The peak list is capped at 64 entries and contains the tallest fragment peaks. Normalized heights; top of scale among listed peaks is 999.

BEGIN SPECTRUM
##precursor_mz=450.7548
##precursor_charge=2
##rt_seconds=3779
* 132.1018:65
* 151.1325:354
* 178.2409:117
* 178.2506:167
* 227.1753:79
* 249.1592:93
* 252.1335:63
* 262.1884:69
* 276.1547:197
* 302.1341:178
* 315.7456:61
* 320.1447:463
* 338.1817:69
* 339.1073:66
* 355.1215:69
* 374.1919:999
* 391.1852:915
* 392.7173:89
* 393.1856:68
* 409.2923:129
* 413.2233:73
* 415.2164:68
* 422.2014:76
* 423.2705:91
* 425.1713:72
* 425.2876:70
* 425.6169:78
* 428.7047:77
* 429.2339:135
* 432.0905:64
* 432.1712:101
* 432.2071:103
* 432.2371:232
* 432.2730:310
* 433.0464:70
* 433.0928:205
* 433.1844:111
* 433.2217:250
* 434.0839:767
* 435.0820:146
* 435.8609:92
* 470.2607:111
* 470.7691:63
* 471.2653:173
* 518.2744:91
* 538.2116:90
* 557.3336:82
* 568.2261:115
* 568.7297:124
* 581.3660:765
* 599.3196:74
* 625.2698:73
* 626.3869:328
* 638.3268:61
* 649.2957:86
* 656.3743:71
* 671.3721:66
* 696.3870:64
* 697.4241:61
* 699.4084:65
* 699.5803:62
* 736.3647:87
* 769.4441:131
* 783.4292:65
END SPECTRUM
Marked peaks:
ion	m/z
y3	320.14
b2	227.18
b6	581.37
b8	783.43
y3-H2O	302.13
y4-H2O	415.22
Peptide: LLGPSISDV 50% or LLGPSIDSV 5% or other 45%

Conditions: The sample was prepared from Homo sapiens. Experimental condition: material: CD34-enriched hematopoietic progenitor cells from mobilized blood; clinical group: benign (no hematological malignancy); extract: HLA class I peptides (W6/32 immunoaffinity); method: nano-LC-MS/MS, Orbitrap Fusion Lumos, CID, positive. Measurement was carried out with no protease digestion. Tandem mass spectra were obtained by CID.